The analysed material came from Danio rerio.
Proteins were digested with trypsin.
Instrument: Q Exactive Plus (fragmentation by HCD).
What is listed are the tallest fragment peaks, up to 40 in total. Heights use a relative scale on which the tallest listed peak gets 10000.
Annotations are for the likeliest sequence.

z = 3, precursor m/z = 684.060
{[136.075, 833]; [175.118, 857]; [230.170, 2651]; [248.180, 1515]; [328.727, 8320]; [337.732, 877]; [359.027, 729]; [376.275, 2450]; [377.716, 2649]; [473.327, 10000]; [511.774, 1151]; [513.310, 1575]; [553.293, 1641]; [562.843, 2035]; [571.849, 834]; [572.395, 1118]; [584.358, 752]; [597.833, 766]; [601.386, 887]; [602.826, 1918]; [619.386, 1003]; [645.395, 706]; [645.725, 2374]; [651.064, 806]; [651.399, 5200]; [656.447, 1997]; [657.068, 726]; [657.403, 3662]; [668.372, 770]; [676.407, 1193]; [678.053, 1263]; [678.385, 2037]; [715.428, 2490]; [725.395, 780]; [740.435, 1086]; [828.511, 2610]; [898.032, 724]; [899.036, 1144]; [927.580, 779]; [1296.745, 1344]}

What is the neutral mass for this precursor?
2049.158 Da, which is the difference m/z − 1.00728 multiplied by 3.

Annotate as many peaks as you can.
cleaved tag (230.170) | b2-H3PO4++ (328.727) | y1 (376.275) | b2++ (377.716) | y2 (473.327) | b5++ (511.774) | b6-H3PO4++ (513.310) | b6-H2O++ (553.293) | b7-H3PO4++ (562.843) | y3-NH3 (584.358) | y3 (601.386) | b7-H2O++ (602.826) | b8-H3PO4++ (619.386) | parent-H3PO4+++ (651.399) | b2-H3PO4 (656.447) | b8++ (668.372) | b9-H3PO4++ (676.407) | parent-H2O+++ (678.053) | parent-NH3+++ (678.385) | y4 (715.428) | b9++ (725.395) | b10-H3PO4++ (740.435) | y5 (828.511) | y6 (927.580) | y10 (1296.745)

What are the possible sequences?
[+229.1629]-K[+229.1629]S[+79.9663]PGNTVLNQPK[+229.1629] (confidence 99%)